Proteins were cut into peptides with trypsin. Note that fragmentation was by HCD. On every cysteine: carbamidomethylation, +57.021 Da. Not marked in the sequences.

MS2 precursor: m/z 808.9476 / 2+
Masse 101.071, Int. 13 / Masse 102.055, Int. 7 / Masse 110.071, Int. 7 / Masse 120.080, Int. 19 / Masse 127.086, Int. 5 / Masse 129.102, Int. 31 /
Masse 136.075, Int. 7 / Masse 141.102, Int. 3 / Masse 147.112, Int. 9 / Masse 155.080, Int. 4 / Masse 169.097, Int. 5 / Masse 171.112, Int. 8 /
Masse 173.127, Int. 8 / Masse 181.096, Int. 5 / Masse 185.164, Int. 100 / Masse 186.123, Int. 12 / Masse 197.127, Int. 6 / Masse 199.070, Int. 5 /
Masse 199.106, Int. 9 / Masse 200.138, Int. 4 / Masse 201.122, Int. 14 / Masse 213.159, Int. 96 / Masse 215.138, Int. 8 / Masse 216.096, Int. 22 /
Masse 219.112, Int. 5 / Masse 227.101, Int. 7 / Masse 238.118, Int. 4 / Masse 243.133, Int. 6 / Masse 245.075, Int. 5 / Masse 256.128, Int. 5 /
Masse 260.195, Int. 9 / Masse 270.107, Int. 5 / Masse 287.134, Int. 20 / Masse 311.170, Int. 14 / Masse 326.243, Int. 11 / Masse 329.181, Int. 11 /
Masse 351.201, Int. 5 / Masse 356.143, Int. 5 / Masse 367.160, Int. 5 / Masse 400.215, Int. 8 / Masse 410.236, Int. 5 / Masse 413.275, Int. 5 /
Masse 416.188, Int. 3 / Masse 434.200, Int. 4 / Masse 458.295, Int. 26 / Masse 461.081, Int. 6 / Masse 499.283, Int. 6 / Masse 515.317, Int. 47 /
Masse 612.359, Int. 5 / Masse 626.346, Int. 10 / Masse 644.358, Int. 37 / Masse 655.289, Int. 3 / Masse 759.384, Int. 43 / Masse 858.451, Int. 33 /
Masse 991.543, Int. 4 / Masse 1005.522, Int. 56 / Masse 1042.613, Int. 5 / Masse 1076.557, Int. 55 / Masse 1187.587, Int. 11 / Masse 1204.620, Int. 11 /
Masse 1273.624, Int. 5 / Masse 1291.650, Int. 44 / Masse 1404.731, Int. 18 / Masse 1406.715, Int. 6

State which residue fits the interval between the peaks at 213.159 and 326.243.
Measured gap 113.084 versus residue mass 113.084: a match to leucine or isoleucine (L/I).

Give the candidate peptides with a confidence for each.
LVISQAFVDEGPTLK (0.99)

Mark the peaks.
| m/z | ion |
|---|---|
| 147.11 | y1+ |
| 260.20 | y2+ |
| 458.30 | y4+ |
| 515.32 | y5+ |
| 644.36 | y6+ |
| 759.38 | y7+ |
| 858.45 | y8+ |
| 1005.52 | y9+ |
| 1076.56 | y10+ |
| 1204.62 | y11+ |
| 1291.65 | y12+ |
| 1404.73 | y13+ |
| 213.16 | b2+ |
| 326.24 | b3+ |
| 413.28 | b4+ |
| 129.10 | y1-H2O+ |
| 626.35 | y6-H2O+ |
| 1187.59 | y11-NH3+ |
| 185.16 | a2+ |
| 127.09 | GP-CO internal |
| 155.08 | GP internal |
| 171.11 | PT-CO internal |
| 173.13 | IS-CO internal |
| 181.10 | PT-H2O internal |
| 197.13 | TL-H2O internal |
| 199.11 | PT internal |
| 201.12 | IS internal |
| 215.14 | TL internal |
| 216.10 | SQ internal |
| 219.11 | AF internal |
| 238.12 | GPT-H2O internal |
| 245.08 | DE internal |
| 256.13 | GPT internal |
| 287.13 | SQA internal |
| 311.17 | ISQ-H2O internal |
| 329.18 | ISQ internal |
| 400.22 | ISQA internal |
| 434.20 | SQAF internal |
| 101.07 | Imm-Q |
| 102.06 | Imm-E |
| 120.08 | Imm-F |

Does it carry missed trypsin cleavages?
No missed cleavages.